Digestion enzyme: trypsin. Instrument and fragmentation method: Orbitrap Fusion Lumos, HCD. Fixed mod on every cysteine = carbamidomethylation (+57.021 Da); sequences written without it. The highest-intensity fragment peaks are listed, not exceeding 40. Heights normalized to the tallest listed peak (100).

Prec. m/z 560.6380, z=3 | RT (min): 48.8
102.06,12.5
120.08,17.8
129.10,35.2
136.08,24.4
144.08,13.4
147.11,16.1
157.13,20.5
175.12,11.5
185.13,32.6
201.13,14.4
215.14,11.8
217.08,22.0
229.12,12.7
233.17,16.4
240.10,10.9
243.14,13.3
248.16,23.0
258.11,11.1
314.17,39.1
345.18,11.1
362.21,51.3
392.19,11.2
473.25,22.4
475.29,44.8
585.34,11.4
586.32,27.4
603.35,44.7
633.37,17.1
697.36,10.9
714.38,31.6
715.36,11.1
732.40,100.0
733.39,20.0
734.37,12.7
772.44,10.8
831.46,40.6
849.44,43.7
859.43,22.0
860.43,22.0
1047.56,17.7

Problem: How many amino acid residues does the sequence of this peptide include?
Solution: Residues: 14.

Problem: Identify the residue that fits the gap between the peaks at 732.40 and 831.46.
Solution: The residue mass of valine (V) is 99.07, which matches the gap of 99.06.

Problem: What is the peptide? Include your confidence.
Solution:
1. LKEYVSEVEQINTK [98%]

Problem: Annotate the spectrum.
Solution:
m/z 147.11: y1
m/z 248.16: y2
m/z 362.21: y3
m/z 475.29: y4
m/z 603.35: y5
m/z 732.40: y6
m/z 831.46: y7
m/z 633.37: b5
m/z 849.44: b7
m/z 129.10: y1-H2O
m/z 345.18: y3-NH3
m/z 585.34: y5-H2O
m/z 586.32: y5-NH3
m/z 714.38: y6-H2O
m/z 715.36: y6-NH3
m/z 201.13: internal-EV-CO
m/z 217.08: internal-SE
m/z 229.12: internal-EV
m/z 240.10: internal-EQ-H2O
m/z 258.11: internal-EQ
m/z 392.19: internal-EYV
m/z 102.06: E immonium
m/z 136.08: Y immonium

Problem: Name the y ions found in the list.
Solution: y1, y2, y3, y4, y5, y6 and y7.